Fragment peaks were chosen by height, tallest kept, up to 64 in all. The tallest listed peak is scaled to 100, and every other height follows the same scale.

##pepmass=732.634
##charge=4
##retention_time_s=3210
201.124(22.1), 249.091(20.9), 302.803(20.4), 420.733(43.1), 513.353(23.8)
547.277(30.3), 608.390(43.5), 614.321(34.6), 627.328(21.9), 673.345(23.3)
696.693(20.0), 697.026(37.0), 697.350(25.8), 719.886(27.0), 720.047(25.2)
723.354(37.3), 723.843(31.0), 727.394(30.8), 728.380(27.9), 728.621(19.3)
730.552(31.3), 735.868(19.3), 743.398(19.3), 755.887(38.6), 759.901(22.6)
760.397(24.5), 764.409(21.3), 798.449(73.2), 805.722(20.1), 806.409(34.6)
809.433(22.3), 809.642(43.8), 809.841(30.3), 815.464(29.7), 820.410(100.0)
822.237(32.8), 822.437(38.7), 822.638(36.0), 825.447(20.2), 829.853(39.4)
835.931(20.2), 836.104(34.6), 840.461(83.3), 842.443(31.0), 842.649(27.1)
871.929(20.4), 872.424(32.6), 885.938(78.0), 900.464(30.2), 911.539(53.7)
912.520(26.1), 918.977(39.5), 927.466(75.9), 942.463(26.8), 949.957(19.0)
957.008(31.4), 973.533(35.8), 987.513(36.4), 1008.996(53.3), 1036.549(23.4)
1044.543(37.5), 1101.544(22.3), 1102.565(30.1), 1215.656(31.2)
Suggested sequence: SRQELIALYGYDIRSAHNPDDIKPR
Probability: 90%
Mods: none
Calculated mass: 2926.5050 Da
Intensity explained: 35%
Cleavages seen: 10 of 24
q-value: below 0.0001
Taxon: Mus musculus
Observed mass: 2926.507 Da
Residues the ladder does not order: S1-L5, I6-A7, G10-D12, I13-A16, I22-R25
Annotation: y7++ = 420.73, y4 = 513.35, b5 = 614.32, b18+++ = 696.69, b18+++ isotope = 697.03, p-NH3++++ = 728.38, y6 = 743.40, y13++ = 759.90, y13++ isotope = 760.40, b7 = 798.45, b21+++ = 805.72, y7-H2O = 822.44, y7 = 840.46, b8 = 911.54, b16++ = 918.98, y16++ = 927.47, b17++ = 987.51, y17++ = 1009.00, b18++ = 1044.54

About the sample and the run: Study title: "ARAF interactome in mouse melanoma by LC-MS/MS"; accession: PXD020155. The sample derives from Mus musculus. Experimental condition: strain: NRAS-mutated mouse melanoma cells; material: cultured melanoma cells; medium: HAM F-12 with 10% fetal bovine serum; extract: anti-ARAF immunoprecipitation, on-bead tryptic digest. Protease used: trypsin. For these measurements the instrument was Q Exactive HF-X and fragmentation was done by HCD.